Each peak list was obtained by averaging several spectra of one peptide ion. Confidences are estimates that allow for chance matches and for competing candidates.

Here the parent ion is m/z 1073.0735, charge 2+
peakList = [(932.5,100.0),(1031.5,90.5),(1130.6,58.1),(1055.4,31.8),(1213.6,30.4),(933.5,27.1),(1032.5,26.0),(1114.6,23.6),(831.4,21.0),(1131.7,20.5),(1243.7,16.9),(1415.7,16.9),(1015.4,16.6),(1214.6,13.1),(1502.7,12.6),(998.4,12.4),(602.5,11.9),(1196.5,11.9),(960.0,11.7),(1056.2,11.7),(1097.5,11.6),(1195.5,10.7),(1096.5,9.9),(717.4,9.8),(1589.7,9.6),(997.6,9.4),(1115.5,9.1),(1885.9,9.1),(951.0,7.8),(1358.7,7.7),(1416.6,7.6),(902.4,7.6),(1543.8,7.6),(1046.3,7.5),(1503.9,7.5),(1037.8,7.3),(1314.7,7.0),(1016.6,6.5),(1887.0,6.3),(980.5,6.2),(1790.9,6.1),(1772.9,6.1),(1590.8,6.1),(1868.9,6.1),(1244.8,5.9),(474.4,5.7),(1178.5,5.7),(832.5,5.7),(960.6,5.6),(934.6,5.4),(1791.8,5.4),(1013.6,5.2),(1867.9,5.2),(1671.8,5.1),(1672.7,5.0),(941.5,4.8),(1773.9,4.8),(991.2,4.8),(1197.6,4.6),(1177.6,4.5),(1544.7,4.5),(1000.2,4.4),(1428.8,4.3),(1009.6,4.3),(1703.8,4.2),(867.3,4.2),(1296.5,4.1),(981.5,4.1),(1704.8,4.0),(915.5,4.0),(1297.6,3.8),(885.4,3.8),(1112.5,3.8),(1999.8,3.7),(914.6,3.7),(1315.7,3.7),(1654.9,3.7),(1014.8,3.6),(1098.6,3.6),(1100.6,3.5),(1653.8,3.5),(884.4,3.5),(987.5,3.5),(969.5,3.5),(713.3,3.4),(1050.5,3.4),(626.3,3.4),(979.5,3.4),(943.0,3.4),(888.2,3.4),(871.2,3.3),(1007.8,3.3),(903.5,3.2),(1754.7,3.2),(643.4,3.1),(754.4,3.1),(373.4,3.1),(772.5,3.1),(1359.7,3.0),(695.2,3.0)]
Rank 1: ILQSNSSGDIVVTNDGATILK
Confidence in the match: 0.99
Next best: -
Chemical formula: C91H157N25O34
Intensity explained: 78%
Source protein: Probable T-complex protein 1 subunit beta (cct2, Q10147)
Protein positions: 48-68
Protein's organism: Schizosaccharomyces pombe
Peak assignments:
474.4 → y4
602.5 → y6
626.3 → b6-NH3
643.4 → b6
713.3 → b7-NH3
717.4 → y7
831.4 → y8
832.5 → y8 isotope
884.4 → b9-H2O
885.4 → b9-NH3
902.4 → b9
903.5 → b9 isotope
915.5 → y9-NH3
932.5 → y9
933.5 → y9 isotope
960.0 → y19^2+
987.5 → a10
997.6 → b10-H2O
998.4 → b10-NH3
1013.6 → y10-H2O
1015.4 → b10
1031.5 → y10
1032.5 → y10 isotope
1096.5 → b11-H2O
1097.5 → b11-NH3
1098.6 → b11-NH3 isotope
1112.5 → y11-H2O
1114.6 → b11
1115.5 → b11 isotope
1130.6 → y11
1131.7 → y11 isotope
1195.5 → b12-H2O
1196.5 → b12-NH3
1197.6 → b12-NH3 isotope
1213.6 → b12
1214.6 → b12 isotope
1243.7 → y12
1244.8 → y12 isotope
1314.7 → b13
1315.7 → b13 isotope
1358.7 → y13
1359.7 → y13 isotope
1415.7 → y14
1416.6 → y14 isotope
1428.8 → b14
1502.7 → y15
1543.8 → b15
1544.7 → b15 isotope
1589.7 → y16
1590.8 → y16 isotope
1653.8 → b17-H2O
1671.8 → b17
1672.7 → b17 isotope
1703.8 → y17
1704.8 → y17 isotope
1790.9 → y18
1791.8 → y18 isotope
1867.9 → b19-H2O
1885.9 → b19
1887.0 → b19 isotope

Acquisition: In terms of species, the sample is from Schizosaccharomyces pombe. Precursors were fragmented using CID. Low-resolution MS/MS; allow 0.5 m/z on fragment masses.